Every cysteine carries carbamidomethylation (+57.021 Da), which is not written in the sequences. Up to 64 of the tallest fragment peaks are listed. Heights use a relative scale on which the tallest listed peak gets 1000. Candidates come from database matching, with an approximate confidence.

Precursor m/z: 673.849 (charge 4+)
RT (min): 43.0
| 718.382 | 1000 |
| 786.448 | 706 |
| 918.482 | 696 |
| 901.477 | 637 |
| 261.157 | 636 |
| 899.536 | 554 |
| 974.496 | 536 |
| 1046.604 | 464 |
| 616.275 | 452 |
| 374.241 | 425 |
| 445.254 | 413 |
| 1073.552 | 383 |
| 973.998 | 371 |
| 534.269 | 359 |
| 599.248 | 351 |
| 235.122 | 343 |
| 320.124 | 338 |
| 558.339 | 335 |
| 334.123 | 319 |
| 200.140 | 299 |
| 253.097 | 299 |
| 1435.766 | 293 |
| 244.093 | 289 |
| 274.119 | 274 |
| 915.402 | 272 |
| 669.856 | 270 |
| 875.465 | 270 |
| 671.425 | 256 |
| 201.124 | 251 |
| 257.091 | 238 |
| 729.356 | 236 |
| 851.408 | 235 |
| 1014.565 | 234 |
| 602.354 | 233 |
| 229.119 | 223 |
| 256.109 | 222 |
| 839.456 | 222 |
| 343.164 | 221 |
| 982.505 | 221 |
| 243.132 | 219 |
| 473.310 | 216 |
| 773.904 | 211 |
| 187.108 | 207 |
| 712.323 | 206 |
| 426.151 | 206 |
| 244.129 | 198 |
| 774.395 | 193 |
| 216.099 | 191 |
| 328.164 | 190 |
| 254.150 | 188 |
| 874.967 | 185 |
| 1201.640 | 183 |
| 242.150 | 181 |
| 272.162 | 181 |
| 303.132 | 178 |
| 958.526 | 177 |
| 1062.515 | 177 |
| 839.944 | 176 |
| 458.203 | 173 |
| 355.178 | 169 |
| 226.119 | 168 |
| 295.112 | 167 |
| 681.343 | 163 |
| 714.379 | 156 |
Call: WSVENIQSALEPHKN(deam)DIQEVLNK (confidence 95%)
Chemical formula: C118H186N32O40; Monoisotopic mass: 2691.3504 Da; Matched intensity: 58%; Bonds covered: 15 of 22; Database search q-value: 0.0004; Protein: Apolipophorins (Q9U943); Measured neutral mass: 2691.367 Da; Order not shown by the fragments: W1-S2, V3-N5, L10-E11, D16-Q18, N22-K23
Fragment matches:
| 718.382 | 1000 | (y12^2)
| 786.448 | 706 | (n/a)
| 918.482 | 696 | (y16^2)
| 901.477 | 637 | (n/a)
| 261.157 | 636 | (y2)
| 899.536 | 554 | (n/a)
| 974.496 | 536 | (y17-NH3^2 iso1)
| 1046.604 | 464 | (n/a)
| 616.275 | 452 | (b5)
| 374.241 | 425 | (y3)
| 445.254 | 413 | (n/a)
| 1073.552 | 383 | (y9)
| 973.998 | 371 | (y17-NH3^2)
| 534.269 | 359 | (n/a)
| 599.248 | 351 | (b5-NH3)
| 235.122 | 343 | (int(PH))
| 320.124 | 338 | (n/a)
| 558.339 | 335 | (n/a)
| 334.123 | 319 | (n/a)
| 200.140 | 299 | (n/a)
| 253.097 | 299 | (n/a)
| 1435.766 | 293 | (y12)
| 244.093 | 289 | (int(EN))
| 274.119 | 274 | (b2)
| 915.402 | 272 | (n/a)
| 669.856 | 270 | (y11^2)
| 875.465 | 270 | (y15^2 iso1)
| 671.425 | 256 | (n/a)
| 201.124 | 251 | (int(VE-CO))
| 257.091 | 238 | (n/a)
| 729.356 | 236 | (b6)
| 851.408 | 235 | (n/a)
| 1014.565 | 234 | (n/a)
| 602.354 | 233 | (y5)
| 229.119 | 223 | (int(VE))
| 256.109 | 222 | (b2-H2O)
| 839.456 | 222 | (y14^2)
| 343.164 | 221 | (int(VEN))
| 982.505 | 221 | (y17^2)
| 243.132 | 219 | (int(LE))
| 473.310 | 216 | (y4)
| 773.904 | 211 | (y13-H2O^2)
| 187.108 | 207 | (int(SV))
| 712.323 | 206 | (n/a)
| 426.151 | 206 | (n/a)
| 244.129 | 198 | (y2-NH3)
| 774.395 | 193 | (y13-NH3^2)
| 216.099 | 191 | (int(QS))
| 328.164 | 190 | (n/a)
| 254.150 | 188 | (int(SAL-H2O))
| 874.967 | 185 | (y15^2)
| 1201.640 | 183 | (y10)
| 242.150 | 181 | (int(IQ))
| 272.162 | 181 | (int(SAL))
| 303.132 | 178 | (n/a)
| 958.526 | 177 | (y8)
| 1062.515 | 177 | (n/a)
| 839.944 | 176 | (n/a)
| 458.203 | 173 | (n/a)
| 355.178 | 169 | (b3-H2O)
| 226.119 | 168 | (n/a)
| 295.112 | 167 | (n/a)
| 681.343 | 163 | (n/a)
| 714.379 | 156 | (n/a)

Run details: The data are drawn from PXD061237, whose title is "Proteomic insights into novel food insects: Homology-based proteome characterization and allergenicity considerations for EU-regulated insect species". Sample details: material: dried whole insect powder. Enzymatic digestion was performed using trypsin. The experiment used Q Exactive HF as its mass spectrometer.